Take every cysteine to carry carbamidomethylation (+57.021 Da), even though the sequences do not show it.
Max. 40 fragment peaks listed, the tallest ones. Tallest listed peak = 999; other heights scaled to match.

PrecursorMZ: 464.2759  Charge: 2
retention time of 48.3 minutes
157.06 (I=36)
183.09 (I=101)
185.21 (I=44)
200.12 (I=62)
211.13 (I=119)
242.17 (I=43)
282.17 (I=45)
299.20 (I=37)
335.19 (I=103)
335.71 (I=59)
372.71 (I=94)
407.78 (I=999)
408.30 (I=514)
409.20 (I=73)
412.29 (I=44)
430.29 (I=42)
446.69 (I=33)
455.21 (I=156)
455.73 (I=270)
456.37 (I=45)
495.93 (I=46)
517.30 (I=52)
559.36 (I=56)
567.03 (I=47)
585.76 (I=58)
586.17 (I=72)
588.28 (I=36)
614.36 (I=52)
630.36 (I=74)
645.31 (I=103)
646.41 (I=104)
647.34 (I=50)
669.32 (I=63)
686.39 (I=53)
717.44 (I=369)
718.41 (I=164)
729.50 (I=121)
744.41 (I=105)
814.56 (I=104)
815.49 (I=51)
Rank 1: LPASAEVLK
Certainty: 99%
Modified residues: none
Elemental formula: C42H74N10O13
Calculated monoisotopic mass: 926.5437 Da
Mass error: -6.9 ppm
Backbone bonds with an ion: 4 of 8
Protein: CSC1/OSCA1-like cytosolic domain-containing protein (AB1Y20_010460, A0AB34IPL9)
Residues the ladder does not order: A5-K9
Identified fragments:
a2+	183.09
b2+	211.13
y2-H2O+	242.17
b3+	282.17
y8++	407.78
a5+	412.29
precursor-H2O++	455.21
y5+	559.36
y6+	646.41
y6+ isotope	647.34
y7+	717.44
y7+ isotope	718.41
y8+	814.56
y8+ isotope	815.49

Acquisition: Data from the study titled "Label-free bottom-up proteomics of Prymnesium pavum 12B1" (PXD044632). Sample from Prymnesium parvum. Protease for the digest: trypsin. MS2 spectra: CID, acquired on Orbitrap Fusion. Fragment tolerance: 0.5 m/z.